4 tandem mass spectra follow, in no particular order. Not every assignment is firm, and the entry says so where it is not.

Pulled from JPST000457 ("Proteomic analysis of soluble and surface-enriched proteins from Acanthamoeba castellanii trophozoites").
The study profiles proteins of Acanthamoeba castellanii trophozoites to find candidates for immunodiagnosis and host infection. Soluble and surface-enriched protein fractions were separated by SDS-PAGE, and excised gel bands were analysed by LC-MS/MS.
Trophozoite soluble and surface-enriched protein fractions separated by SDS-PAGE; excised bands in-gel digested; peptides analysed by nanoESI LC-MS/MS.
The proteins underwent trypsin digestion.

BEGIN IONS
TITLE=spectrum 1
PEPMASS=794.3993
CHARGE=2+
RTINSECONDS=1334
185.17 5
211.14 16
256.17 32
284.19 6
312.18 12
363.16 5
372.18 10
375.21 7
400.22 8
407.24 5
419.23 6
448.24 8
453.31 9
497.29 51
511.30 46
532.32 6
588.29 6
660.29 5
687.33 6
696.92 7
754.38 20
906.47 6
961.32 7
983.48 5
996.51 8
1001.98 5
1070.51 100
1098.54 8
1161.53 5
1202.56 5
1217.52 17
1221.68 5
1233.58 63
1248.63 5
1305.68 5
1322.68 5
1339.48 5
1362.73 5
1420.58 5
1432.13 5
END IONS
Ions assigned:
- y4, 400.22
- y5 +P, 497.29
- y7 +NE(+14.02), 754.38
- y10 +GQM, 1070.51
- y11 +Y, 1233.58
- b3 +AAL, 256.17
First choice: AALVYGQMNE(+14.02)PPGAR (35%)

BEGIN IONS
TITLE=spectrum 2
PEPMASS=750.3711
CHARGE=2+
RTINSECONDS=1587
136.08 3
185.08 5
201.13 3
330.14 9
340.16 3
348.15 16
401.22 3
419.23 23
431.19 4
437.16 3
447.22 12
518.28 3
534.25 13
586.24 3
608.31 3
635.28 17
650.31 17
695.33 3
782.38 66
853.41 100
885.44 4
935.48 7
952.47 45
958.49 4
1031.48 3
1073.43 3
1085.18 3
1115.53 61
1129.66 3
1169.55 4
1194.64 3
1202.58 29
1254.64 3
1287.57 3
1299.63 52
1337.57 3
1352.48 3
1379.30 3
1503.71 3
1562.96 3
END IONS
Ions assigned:
- y3 +SE(+14.02)R(+14.02), 419.23
- y4 +D, 534.25
- y6 +FT, 782.38
- y7 +A, 853.41
- y8 +V, 952.47
- y9 +Y, 1115.53
- y10 +S, 1202.58
- y11 +P, 1299.63
- y11²⁺, 650.31
- y3-H2O, 401.22
First choice: VTPSYVAFTDSE(+14.02)R(+14.02) (85%)
Error: -1.8 ppm
Intensity explained: 74%

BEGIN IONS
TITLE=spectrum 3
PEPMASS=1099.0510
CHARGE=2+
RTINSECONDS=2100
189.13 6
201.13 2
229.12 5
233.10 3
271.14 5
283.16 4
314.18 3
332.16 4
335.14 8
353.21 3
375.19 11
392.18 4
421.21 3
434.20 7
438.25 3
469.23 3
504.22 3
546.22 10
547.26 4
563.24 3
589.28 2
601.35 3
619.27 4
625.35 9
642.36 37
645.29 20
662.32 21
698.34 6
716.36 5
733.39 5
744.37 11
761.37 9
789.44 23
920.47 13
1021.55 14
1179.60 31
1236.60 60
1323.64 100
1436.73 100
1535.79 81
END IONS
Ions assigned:
- y1 +R(+14.02), 189.13
- y3 +AD, 375.19
- y6 +PGI, 642.36
- y7 +F, 789.44
- y8 +M, 920.47
- y11 +GTT, 1179.60
- y12 +G, 1236.60
- y13 +S, 1323.64
- y14 +L, 1436.73
- y15 +V, 1535.79
- b2 +DL, 229.12
- b3 +Y, 392.18
- b5 +GN, 563.24
- b6 +V, 662.32
- b7 +V, 761.37
- b5-NH3, 546.22
- b6-NH3, 645.29
- b7-NH3, 744.37
- a2, 201.13
- a7, 733.39
- int TM, 233.10
First choice: DLYGNVVLSGGTTMFPGIADR(+14.02) (80%); alternatively DLYGNVVLSGGTTMFPGIAD(+14.02)R (10%)
The fragments leave the site open.

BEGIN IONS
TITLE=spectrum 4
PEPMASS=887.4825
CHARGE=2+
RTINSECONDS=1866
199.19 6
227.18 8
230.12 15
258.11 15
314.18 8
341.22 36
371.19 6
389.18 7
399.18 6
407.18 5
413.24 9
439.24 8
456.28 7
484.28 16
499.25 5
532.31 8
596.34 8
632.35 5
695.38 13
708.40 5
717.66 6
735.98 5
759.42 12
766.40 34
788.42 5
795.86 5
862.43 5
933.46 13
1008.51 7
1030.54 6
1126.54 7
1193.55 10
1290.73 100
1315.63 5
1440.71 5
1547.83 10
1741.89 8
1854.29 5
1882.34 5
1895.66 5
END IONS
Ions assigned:
- y5, 532.31
- y6 +Y, 695.38
- y7 +A, 766.40
- y13, 1290.73
- y15 +NE(+14.02), 1547.83
- b2 +II, 227.18
- b3 +N, 341.22
- b4 +E(+14.02), 484.28
First choice: IINE(+14.02)PTAAALAYGLTNK (40%)